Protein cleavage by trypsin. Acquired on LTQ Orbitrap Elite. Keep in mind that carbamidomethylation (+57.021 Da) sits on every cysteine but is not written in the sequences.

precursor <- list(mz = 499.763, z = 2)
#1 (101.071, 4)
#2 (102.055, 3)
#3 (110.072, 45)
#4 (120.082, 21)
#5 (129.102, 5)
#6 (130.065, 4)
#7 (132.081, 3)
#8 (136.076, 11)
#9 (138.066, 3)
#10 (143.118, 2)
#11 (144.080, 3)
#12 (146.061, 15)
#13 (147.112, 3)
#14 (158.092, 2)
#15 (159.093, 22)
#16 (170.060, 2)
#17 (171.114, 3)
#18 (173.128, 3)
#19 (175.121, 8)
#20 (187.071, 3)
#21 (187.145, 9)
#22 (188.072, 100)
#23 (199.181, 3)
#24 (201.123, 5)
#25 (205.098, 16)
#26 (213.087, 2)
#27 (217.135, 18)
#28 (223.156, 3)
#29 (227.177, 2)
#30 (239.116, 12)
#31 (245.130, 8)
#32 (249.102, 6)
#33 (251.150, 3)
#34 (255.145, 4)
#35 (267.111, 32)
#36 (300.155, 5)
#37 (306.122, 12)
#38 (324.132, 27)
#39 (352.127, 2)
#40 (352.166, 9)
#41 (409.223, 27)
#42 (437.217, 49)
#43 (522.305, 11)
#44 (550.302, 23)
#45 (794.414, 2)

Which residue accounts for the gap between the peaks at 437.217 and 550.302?
The observed gap, 113.085, agrees with the residue mass of leucine or isoleucine (L/I), 113.084.

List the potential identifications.
HEGILPFW
How sure: 99%

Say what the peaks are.
- y1 +W, 205.098
- y2 +F, 352.166
- b2 +HE, 267.111
- b3 +G, 324.132
- b4 +I, 437.217
- b5 +L, 550.302
- b2-H2O, 249.102
- b3-H2O, 306.122
- a2, 239.116
- a4, 409.223
- a5, 522.305
- internal GI-CO, 143.118
- internal GI, 171.114
- internal EG, 187.071
- internal IL-CO, 199.181
- internal PF-CO, 217.135
- internal IL, 227.177
- internal PF, 245.130
- internal EGI, 300.155
- E immonium, 102.055
- H immonium, 110.072
- F immonium, 120.082
- W immonium, 159.093